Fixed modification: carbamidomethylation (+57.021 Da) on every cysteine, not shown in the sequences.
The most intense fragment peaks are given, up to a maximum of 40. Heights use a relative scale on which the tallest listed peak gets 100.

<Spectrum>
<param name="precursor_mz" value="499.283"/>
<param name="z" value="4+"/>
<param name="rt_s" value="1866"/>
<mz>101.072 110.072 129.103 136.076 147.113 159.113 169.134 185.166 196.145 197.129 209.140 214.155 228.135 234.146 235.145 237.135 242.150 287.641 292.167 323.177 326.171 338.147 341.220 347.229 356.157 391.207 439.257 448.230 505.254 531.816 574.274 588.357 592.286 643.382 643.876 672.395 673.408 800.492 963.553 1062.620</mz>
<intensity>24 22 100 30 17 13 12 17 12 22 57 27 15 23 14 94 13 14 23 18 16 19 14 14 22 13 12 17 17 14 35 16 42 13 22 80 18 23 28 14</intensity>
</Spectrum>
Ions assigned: nothing assigned
Likeliest peptide: unidentified
Measured neutral mass: 1993.103 Da

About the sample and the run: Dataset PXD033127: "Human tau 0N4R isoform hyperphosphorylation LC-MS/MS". Biological source: Homo sapiens. Sample details: material: recombinant tau 0N4R protein; genotype: wild type tau; treatment: PKA then GSK-3beta phosphorylation. The sample was digested using trypsin. Acquired on Q Exactive.